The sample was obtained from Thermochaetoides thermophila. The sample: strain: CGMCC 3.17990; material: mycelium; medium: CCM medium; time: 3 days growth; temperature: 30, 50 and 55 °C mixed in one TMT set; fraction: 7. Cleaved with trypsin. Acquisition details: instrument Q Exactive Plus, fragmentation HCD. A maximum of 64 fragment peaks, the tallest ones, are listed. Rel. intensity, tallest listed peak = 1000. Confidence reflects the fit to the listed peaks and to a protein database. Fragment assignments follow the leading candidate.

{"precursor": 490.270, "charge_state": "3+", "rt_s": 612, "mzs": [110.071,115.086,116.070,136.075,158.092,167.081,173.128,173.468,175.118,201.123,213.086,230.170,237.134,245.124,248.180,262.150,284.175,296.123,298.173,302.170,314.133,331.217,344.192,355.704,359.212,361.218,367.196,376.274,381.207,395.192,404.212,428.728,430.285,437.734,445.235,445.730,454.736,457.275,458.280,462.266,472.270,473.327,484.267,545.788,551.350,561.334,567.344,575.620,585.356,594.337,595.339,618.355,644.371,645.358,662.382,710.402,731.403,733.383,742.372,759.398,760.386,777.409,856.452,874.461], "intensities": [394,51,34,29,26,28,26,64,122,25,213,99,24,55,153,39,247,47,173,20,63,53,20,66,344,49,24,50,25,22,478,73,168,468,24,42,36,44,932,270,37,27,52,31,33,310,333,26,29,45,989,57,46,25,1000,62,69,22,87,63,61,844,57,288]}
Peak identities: 175.118 (y1) | 262.150 (y2) | 361.218 (y3) | 462.266 (y4) | 561.334 (y5) | 662.382 (y6) | 777.409 (y7) | 874.461 (y8) | 437.734 (y8^2+) | 359.212 (b1) | 458.280 (b2) | 595.339 (b3) | 298.173 (b3^2+) | 404.212 (b5^2+) | 454.736 (b6^2+) | 158.092 (y1-NH3) | 245.124 (y2-NH3) | 344.192 (y3-NH3) | 445.235 (y4-NH3) | 644.371 (y6-H2O) | 645.358 (y6-NH3) | 759.398 (y7-H2O) | 760.386 (y7-NH3) | 856.452 (y8-H2O) | 428.728 (y8-H2O^2+) | 445.730 (b6-H2O^2+) | 545.788 (b8-H2O^2+) | 331.217 (a1) | 430.285 (a2) | 567.344 (a3) | 484.267 (parent-H2O^3+) | 173.128 (TV-CO internal) | 201.123 (TV internal) | 213.086 (PN[Deamidated] internal) | 237.134 (VH internal) | 296.123 (PN[Deamidated]T-H2O internal) | 302.170 (TVT internal) | 314.133 (PN[Deamidated]T internal) | 110.071 (immonium H) | 230.170 (tag ion)
Candidates:
- [TMT6plex]-EVHPN[Deamidated]TVTVSR: 99%
Modified residues: a TMT 6/10/11-plex tag on the N-terminus and deamidation on N5; Calculated mass: 1467.7884 Da; Matched intensity: 86%; Backbone bonds with an ion: 10 of 10; Taxon: Chaetomium thermophilum; Stretches of unproven order: none